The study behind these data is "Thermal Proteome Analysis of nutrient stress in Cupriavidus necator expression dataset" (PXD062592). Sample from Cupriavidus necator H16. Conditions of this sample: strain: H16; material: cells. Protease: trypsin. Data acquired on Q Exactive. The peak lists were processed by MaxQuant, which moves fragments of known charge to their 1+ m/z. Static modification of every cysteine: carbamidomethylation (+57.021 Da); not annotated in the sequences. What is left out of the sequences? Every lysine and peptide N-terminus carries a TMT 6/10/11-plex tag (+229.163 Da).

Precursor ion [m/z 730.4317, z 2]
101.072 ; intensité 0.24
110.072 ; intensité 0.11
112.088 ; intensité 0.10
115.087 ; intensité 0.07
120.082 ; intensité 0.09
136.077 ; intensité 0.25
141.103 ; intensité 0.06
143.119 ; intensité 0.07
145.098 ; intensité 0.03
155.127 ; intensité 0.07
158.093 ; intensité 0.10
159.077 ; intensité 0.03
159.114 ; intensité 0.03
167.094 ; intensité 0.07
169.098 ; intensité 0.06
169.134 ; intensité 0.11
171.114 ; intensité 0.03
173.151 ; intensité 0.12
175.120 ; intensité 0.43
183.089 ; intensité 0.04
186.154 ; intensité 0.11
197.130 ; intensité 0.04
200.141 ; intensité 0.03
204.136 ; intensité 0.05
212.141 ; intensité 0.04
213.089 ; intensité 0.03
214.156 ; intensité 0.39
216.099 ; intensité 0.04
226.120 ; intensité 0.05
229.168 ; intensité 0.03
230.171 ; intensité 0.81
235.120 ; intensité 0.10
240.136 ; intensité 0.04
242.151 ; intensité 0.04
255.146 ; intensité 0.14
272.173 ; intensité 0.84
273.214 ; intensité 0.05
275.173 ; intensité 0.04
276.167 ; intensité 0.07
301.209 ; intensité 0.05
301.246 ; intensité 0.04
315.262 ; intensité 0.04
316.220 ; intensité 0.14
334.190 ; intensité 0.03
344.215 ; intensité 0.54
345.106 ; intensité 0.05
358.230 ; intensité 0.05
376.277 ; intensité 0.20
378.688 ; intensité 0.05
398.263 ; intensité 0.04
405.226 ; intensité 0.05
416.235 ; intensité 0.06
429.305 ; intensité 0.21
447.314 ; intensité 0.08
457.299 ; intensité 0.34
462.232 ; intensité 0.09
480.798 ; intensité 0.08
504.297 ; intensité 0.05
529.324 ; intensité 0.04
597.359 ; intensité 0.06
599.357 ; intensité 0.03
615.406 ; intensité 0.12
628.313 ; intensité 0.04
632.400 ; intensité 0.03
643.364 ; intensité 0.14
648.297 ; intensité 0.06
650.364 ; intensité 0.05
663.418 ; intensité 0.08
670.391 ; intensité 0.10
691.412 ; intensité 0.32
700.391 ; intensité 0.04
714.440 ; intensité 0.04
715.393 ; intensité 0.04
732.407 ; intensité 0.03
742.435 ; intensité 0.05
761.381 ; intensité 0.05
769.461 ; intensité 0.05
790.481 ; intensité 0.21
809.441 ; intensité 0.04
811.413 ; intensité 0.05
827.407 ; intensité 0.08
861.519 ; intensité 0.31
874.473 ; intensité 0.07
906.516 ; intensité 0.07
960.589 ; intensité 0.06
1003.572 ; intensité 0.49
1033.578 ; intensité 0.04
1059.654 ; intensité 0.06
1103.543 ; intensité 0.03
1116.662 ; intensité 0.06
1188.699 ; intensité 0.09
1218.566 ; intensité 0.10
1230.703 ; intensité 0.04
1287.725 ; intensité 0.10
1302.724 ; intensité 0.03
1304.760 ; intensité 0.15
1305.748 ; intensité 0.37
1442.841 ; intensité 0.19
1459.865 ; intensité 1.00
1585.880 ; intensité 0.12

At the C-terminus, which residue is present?
R (arginine).

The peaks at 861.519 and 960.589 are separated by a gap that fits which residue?
The gap comes to 99.070. The residue that fits is valine (V), residue mass 99.068.

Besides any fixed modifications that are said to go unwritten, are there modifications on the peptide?
No, nothing to report.

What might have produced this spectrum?
NLPHVAVVEPR
Est. probability: 99%
Lower-ranked matches: none in contention

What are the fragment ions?
| m/z | ion |
|---|---|
| 110.072 | imm. H |
| 112.088 | imm. R-17 |
| 158.093 | y1-17 |
| 175.120 | y1 |
| 230.171 | cleaved tag |
| 255.146 | y2-17 |
| 272.173 | y2 |
| 316.220 | a1 |
| 334.190 | internal PHV |
| 344.215 | b1 |
| 405.226 | internal PHVA |
| 429.305 | a2 |
| 457.299 | b2 |
| 480.798 | b7^2+ |
| 504.297 | internal PHVAV |
| 599.357 | y5 |
| 663.418 | a4 |
| 670.391 | y6 |
| 691.412 | b4 |
| 769.461 | y7 |
| 790.481 | b5 |
| 861.519 | b6 |
| 906.516 | y8 |
| 960.589 | b7 |
| 1003.572 | y9 |
| 1059.654 | b8 |
| 1116.662 | y10 |
| 1188.699 | b9 |
| 1459.865 | precursor |

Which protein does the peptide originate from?
Large ribosomal subunit protein uL4 (rplD, Q0K620), residues 168 to 178.

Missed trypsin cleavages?
Missed sites: 0.